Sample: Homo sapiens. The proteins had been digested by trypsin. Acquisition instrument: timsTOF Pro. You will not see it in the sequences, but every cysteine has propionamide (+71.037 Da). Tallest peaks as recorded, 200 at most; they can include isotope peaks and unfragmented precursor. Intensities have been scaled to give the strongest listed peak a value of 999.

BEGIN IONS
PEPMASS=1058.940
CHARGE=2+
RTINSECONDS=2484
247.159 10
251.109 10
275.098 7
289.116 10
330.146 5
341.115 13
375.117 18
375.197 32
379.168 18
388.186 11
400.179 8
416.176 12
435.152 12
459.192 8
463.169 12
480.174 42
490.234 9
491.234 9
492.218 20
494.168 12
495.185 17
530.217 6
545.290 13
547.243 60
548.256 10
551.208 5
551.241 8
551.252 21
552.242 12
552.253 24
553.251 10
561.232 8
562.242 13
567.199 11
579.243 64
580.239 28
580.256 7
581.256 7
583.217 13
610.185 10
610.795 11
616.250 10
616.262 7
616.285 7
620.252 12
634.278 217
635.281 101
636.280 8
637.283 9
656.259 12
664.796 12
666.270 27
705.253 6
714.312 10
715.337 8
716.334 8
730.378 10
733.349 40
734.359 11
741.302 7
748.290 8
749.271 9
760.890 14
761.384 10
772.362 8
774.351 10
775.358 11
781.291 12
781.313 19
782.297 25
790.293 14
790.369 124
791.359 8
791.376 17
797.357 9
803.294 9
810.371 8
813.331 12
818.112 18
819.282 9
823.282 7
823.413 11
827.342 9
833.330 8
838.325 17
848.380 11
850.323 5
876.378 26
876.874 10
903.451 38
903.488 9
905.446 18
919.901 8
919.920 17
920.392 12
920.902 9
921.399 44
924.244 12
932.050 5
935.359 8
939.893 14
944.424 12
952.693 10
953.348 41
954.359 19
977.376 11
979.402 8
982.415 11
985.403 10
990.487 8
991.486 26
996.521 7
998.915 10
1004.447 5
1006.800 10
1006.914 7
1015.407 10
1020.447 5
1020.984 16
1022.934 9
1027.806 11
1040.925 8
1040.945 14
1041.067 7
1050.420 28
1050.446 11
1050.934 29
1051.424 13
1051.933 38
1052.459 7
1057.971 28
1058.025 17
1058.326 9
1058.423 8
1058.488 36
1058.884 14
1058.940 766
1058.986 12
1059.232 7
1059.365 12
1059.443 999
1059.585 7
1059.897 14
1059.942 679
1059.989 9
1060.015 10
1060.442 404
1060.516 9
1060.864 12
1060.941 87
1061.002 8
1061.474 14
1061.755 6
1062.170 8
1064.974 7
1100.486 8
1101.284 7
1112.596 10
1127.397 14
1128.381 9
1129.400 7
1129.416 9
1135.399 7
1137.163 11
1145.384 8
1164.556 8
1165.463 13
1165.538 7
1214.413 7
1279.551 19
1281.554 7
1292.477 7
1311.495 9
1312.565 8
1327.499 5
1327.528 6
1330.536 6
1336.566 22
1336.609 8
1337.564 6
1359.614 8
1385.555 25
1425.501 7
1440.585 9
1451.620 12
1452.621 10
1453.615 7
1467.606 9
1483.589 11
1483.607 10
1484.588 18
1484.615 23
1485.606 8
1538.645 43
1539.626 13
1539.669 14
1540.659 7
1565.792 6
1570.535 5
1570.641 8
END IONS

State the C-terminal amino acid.
The residue is arginine (R).

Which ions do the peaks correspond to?
y3 (375.197); y4 (490.234); y5 (547.243); y6 (634.278); y7 (733.349); y8 (790.369); y9 (903.451); y10 (990.487); y12 (1279.551); y13 (1336.566); y14 (1451.620); y15 (1538.645); y18^2 (876.378); y19^2 (919.901); b5 (480.174); b6 (579.243); b7 (666.270); b8 (781.291); b9 (838.325); b10 (953.348); b11 (1127.397); b12 (1214.413); b13 (1327.499); b15 (1483.607); b16 (1570.641); y5-NH3 (530.217); y6-H2O (616.262); y7-H2O (715.337); y7-NH3 (716.334); y8-H2O (772.362); b6-H2O (561.232); parent-NH3^2 (1050.420); parent^2 (1058.940); SN[Deamidated]GD internal (375.117); y6 13C (635.281); y6 13C2 (636.280); y8 13C (791.376); y18^2 13C (876.874); b10 13C (954.359); y13 13C (1337.564); y14 13C (1452.621); y14 13C2 (1453.615)

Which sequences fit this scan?
YDSGGVSN[Deamidated]GDCSLGVSGDEAR
P(correct): 98%

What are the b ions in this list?
b5, b6, b7, b8, b9, b10, b11, b12, b13, b15 and b16.

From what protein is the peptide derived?
Inactive phospholipase C-like protein 2 (PLCL2, Q9UPR0), residues 49 to 69.